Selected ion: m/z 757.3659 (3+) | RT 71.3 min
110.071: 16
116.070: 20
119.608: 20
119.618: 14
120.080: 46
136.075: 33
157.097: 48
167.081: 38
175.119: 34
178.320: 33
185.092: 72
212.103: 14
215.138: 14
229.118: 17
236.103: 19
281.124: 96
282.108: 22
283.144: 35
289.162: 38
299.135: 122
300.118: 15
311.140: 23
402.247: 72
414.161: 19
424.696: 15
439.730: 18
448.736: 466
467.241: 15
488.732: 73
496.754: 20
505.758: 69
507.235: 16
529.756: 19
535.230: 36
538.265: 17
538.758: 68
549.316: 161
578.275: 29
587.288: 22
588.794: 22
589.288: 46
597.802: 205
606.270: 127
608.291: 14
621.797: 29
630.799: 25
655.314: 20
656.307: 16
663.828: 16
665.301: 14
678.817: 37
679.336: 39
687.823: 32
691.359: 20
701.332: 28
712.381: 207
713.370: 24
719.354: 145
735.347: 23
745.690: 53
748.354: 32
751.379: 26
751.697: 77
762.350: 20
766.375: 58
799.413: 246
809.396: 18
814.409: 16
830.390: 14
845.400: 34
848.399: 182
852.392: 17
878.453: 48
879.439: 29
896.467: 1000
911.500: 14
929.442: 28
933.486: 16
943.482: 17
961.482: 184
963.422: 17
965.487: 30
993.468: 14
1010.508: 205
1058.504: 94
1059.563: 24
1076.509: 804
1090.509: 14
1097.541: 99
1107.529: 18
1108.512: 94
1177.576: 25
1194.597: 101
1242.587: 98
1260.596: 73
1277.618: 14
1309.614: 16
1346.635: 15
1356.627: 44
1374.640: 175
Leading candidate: FYSHAIELDPSNPSYFLNR, secure
PTMs: none
Molecular formula: C105H148N26O31
Calculated monoisotopic mass: 2269.0804 Da
Explained intensity: 87%
Backbone bonds with an ion: 16 of 18
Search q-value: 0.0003
Order taken from the database: F1-Y2, S3-H4
Interpreted peaks: 175.119 y1; 289.162 y2; 402.247 y3; 549.316 y4; 712.381 y5; 799.413 y6; 896.467 y7; 448.736 y7++; 1010.508 y8; 505.758 y8++; 1097.541 y9; 1194.597 y10; 597.802 y10++; 1309.614 y11; 655.314 y11++; 311.140 b2; 535.230 b4; 606.270 b5; 719.354 b6; 848.399 b7; 961.482 b8; 1076.509 b9; 538.758 b9++; 587.288 b10++; 1260.596 b11; 630.799 b11++; 1374.640 b12; 687.823 b12++; 878.453 y7-H2O; 879.439 y7-NH3; 439.730 y7-H2O++; 496.754 y8-H2O++; 1177.576 y10-NH3; 588.794 y10-H2O++; 589.288 y10-NH3++; 830.390 b7-H2O; 1058.504 b9-H2O; 529.756 b9-H2O++; 578.275 b10-H2O++; 1242.587 b11-H2O; 621.797 b11-H2O++; 1356.627 b12-H2O; 678.817 b12-H2O++; 852.392 b15-H2O++; 283.144 a2; 507.235 a4; 691.359 a6; 933.486 a8; 1346.635 a12; 751.697 parent-NH3+++; 157.097 internal PS-CO; 167.081 internal PS-H2O; 185.092 internal PS; 212.103 internal NP; 229.118 internal LD; 281.124 internal PSN-H2O; 282.108 internal DPS-H2O; 299.135 internal PSN; 300.118 internal DPS; 414.161 internal DPSN; 538.265 internal YFLN; 110.071 immonium H; 120.080 immonium F; 136.075 immonium Y

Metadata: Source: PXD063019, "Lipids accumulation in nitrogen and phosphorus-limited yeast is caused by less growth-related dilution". The study covers Yarrowia lipolytica and Rhodotorula toruloides. Conditions of this sample: strain: IFO0880; material: cells; method: label-free data-dependent acquisition, Orbitrap Fusion Lumos. The digestion used trypsin. The fragments were produced by HCD.